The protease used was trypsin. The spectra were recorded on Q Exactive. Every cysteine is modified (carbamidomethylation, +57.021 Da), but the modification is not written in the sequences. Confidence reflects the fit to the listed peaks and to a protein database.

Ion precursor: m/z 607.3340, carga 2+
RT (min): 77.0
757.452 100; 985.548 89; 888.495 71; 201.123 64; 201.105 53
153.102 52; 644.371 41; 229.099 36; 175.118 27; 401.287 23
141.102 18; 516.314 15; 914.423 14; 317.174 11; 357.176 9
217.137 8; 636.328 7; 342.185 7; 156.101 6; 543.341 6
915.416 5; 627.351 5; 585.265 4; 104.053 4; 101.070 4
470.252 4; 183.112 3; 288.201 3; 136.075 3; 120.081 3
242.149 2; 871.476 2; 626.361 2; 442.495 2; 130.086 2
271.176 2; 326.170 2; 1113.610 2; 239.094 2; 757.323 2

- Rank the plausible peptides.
  DIPMLQDLIR (99%)

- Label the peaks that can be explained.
  757.452 is y6, 985.548 is y8, 888.495 is y7, 201.123 is a2, 201.105 is internal PM-CO, 644.371 is y5, 229.099 is internal PM, 175.118 is y1, 401.287 is y3, 516.314 is y4, 357.176 is internal LQD, 342.185 is internal IPM, 585.265 is internal PMLQD, 104.053 is M immonium, 101.070 is Q immonium, 288.201 is y2, 242.149 is internal LQ, 871.476 is y7-NH3, 626.361 is y5-H2O, 271.176 is y2-NH3, 326.170 is b3

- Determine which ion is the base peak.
  At m/z 757.452 the ion is y6, which denotes the last 6 residues (LQDLIR), charge 1+.